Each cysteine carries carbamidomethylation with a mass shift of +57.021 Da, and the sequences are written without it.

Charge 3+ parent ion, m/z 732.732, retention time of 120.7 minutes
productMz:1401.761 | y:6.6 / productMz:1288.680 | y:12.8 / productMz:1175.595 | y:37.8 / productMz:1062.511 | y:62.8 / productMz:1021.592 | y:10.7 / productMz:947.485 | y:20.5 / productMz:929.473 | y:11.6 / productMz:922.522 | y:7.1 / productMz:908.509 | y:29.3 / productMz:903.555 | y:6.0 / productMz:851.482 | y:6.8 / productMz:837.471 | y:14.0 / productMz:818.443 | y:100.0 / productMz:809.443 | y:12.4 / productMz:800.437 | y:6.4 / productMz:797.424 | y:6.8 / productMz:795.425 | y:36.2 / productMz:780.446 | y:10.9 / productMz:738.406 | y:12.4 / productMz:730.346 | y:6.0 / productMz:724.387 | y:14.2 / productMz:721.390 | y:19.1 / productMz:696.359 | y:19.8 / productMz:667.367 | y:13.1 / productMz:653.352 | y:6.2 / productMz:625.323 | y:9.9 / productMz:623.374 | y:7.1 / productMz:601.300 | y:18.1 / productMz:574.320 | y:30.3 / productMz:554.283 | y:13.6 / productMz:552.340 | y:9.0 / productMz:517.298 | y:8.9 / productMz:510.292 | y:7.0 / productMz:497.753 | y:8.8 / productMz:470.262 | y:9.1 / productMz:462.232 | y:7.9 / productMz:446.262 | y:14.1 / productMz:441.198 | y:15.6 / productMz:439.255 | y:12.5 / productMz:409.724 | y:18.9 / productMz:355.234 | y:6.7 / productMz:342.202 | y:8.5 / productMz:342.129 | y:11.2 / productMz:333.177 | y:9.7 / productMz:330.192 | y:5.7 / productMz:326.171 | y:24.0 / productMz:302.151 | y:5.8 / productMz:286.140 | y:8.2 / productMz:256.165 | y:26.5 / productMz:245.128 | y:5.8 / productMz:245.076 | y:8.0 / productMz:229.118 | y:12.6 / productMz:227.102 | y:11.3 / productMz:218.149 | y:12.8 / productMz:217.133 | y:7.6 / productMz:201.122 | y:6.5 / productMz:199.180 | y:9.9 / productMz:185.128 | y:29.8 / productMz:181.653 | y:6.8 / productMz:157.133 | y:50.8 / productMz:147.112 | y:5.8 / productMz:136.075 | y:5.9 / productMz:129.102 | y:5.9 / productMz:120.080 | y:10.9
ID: ALAVDPEVLLLDEPFGALDAK - 0.99
PTMs: none
Intensity explained: 80%
Backbone bonds with an ion: 18 of 20
Source protein: Sulfate/thiosulfate import ATP-binding protein CysA (cysA, P9WQM1)
Order taken from the database: A1-L2, P6-E7
Fragment annotation:
m/z 818.44: y8
m/z 1062.51: y10
m/z 157.13: a2
m/z 1175.60: y11
m/z 795.43: b8
m/z 574.32: y6
m/z 185.13: b2
m/z 908.51: b9
m/z 256.17: b3
m/z 326.17: internal-PEV
m/z 947.49: y9
m/z 696.36: b7
m/z 721.39: y7
m/z 409.72: y8++
m/z 601.30: internal-PFGALD
m/z 441.20: internal-VDPE
m/z 446.26: y4
m/z 218.15: y2
m/z 1288.68: y12
m/z 229.12: internal-EV
m/z 439.26: internal-PEVL
m/z 929.47: y9-H2O
m/z 227.10: internal-PE
m/z 342.13: internal-DPE
m/z 120.08: F immonium
m/z 1021.59: b10
m/z 333.18: y3
m/z 470.26: b5
m/z 552.34: internal-PEVLL
m/z 517.30: y5
m/z 342.20: internal-EVL
m/z 286.14: internal-AVD
m/z 245.08: internal-DE
m/z 217.13: internal-PF-CO
m/z 355.23: b4
m/z 1401.76: y13
m/z 201.12: y2-NH3
m/z 800.44: y8-H2O
m/z 129.10: y1-H2O
m/z 302.15: internal-PFG
m/z 147.11: y1
m/z 245.13: internal-PF

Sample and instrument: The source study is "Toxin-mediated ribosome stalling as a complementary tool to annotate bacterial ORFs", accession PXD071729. The analysed material came from Mycobacterium tuberculosis H37Rv. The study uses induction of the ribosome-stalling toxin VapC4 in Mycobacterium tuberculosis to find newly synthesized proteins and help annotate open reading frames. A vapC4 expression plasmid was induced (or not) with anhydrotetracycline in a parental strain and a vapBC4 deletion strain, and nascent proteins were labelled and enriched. Cleavage enzyme: trypsin. These spectra were measured on Orbitrap Eclipse.